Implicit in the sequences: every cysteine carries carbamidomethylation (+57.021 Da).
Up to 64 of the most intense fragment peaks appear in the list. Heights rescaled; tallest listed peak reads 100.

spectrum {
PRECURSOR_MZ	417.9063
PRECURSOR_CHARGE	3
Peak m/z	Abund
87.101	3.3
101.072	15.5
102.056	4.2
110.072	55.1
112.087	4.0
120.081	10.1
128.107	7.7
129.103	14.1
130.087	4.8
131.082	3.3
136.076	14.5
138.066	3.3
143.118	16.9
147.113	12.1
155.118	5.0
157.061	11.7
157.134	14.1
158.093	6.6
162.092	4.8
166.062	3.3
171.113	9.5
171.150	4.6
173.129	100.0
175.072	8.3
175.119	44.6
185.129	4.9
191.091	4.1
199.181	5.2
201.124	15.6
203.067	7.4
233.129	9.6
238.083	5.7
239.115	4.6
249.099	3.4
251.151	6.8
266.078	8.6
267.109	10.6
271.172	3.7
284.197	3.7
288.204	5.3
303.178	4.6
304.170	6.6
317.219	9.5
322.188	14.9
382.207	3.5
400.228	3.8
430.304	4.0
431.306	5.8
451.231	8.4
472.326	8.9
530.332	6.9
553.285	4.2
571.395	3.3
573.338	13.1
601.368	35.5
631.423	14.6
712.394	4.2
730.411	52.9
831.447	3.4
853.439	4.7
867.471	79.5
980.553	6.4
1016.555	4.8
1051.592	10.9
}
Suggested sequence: TVALHEALLER
Estimated confidence: confident
Alternatives: none close
Molecular formula: C55H94N16O17 | Calculated mass: 1250.6983 Da | Precursor mass error: -1.0 ppm | Explained intensity: 66% | From protein: Mycothiol S-conjugate amidase (mca2, A0ABY3YZN6) | Protein positions: 187-197 | Residues whose order the peaks leave open: T1-V2, L8-E10
Identified fragments:
  175.119 y1 +R
  530.332 y4 +LLE
  601.368 y5 +A
  730.411 y6 +E
  867.471 y7 +H
  980.553 y8 +L
  1051.592 y9 +A
  201.124 b2 +TV
  158.093 y1-17
  712.394 y6-18
  173.129 a2
  143.118 internal VA-28
  157.134 internal AL-28
  171.113 internal VA
  185.129 internal AL
  239.115 internal HE-28
  249.099 internal HE-18
  251.151 internal LH
  267.109 internal HE
  284.197 internal VAL
  322.188 internal ALH
  451.231 internal ALHE
  102.056 immonium E
  110.072 immonium H
  112.087 immonium R-17

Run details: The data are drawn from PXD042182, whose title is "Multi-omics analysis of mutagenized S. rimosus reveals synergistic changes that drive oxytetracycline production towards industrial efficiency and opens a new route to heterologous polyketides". Organism of origin: Streptomyces rimosus subsp. rimosus. Glass-bead lysis in ammonium bicarbonate, trifluoroethanol, DTT/iodoacetamide, trypsin digestion, SepPak cleanup; nanoLC C18 67 min gradient on Q Exactive Plus, data-dependent top 10 HCD; MaxQuant label-free quantification. Sample details: material: cells. The proteins were cleaved with trypsin. Processing: isotope clusters collapsed and converted to charge 1; other peaks left as measured.